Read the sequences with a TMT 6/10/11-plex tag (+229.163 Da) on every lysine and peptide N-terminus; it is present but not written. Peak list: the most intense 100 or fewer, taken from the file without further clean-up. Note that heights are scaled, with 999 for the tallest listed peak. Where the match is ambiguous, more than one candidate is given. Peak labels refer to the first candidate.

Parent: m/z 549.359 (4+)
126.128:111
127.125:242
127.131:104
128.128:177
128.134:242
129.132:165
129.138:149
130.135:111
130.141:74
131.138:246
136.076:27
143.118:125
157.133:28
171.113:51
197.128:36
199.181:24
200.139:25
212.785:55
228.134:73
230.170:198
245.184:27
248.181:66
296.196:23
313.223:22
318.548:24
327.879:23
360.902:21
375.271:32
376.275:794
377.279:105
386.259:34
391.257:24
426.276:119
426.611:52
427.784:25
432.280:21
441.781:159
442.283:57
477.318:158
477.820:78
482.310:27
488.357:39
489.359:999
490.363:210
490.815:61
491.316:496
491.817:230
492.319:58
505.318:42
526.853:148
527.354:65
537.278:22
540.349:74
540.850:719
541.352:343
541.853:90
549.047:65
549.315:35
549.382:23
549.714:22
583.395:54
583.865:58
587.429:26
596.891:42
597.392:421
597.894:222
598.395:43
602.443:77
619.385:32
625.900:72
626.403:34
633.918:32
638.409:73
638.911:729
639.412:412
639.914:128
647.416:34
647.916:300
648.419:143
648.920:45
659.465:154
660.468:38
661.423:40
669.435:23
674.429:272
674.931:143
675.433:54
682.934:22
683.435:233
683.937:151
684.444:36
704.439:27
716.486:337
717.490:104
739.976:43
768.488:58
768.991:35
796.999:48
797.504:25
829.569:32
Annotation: y1 at 376.28; y2 at 489.36; y2²⁺ at 245.18; y3 at 602.44; y4 at 659.47; y5 at 716.49; y6 at 829.57; b1 at 587.43; b3²⁺ at 391.26; b4²⁺ at 441.78; b5²⁺ at 491.32; b5³⁺ at 327.88; b6²⁺ at 540.85; b6³⁺ at 360.90; b7²⁺ at 597.39; b8²⁺ at 647.92; b8³⁺ at 432.28; b9²⁺ at 683.44; b10²⁺ at 739.98; b11²⁺ at 768.49; b12²⁺ at 797.00; b5-H2O²⁺ at 482.31; b8-H2O²⁺ at 638.91; b9-H2O²⁺ at 674.43; LG-CO internal at 143.12; LG internal at 171.11; LGG internal at 228.13; whole tag at 230.17; tag reporter at 126.13; tag reporter at 127.13; tag reporter at 127.13; tag reporter at 128.13; tag reporter at 128.13; tag reporter at 129.13; tag reporter at 129.14; tag reporter at 130.14; tag reporter at 130.14; tag reporter at 131.14; y1 M+1 at 377.28; b4²⁺ M+1 at 442.28; y2 M+1 at 490.36; b5²⁺ M+1 at 491.82; b5²⁺ M+2 at 492.32; b6²⁺ M+1 at 541.35; b6²⁺ M+2 at 541.85; b7²⁺ M+1 at 597.89; b7²⁺ M+2 at 598.40; b8-H2O²⁺ M+1 at 639.41; b8-H2O²⁺ M+2 at 639.91; b8²⁺ M+1 at 648.42; b8²⁺ M+2 at 648.92; y4 M+1 at 660.47; b9-H2O²⁺ M+1 at 674.93; b9-H2O²⁺ M+2 at 675.43; b9²⁺ M+1 at 683.94; b9²⁺ M+2 at 684.44; y5 M+1 at 717.49; b11²⁺ M+1 at 768.99; b12²⁺ M+1 at 797.50
Suggested sequence: KHGTVVLTALGGILK - very strong, 99%
PTMs: only the fixed ones
Monoisotopic mass: 2193.4181 Da
Matched intensity: 85%
Bond coverage: 13 of 14
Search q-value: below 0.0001
Residues whose order the peaks leave open: H2-G3

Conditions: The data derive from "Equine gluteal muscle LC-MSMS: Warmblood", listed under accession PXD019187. The sample analysed here came from Equus caballus. Conditions of this sample: strain: Warmblood; material: gluteus medius muscle; mixed groups: myofibrillar myopathy and control horses in one TMT10 set; extract: RIPA buffer protein extract, tryptic peptides. Enzyme: trypsin. Recorded on Q Exactive HF.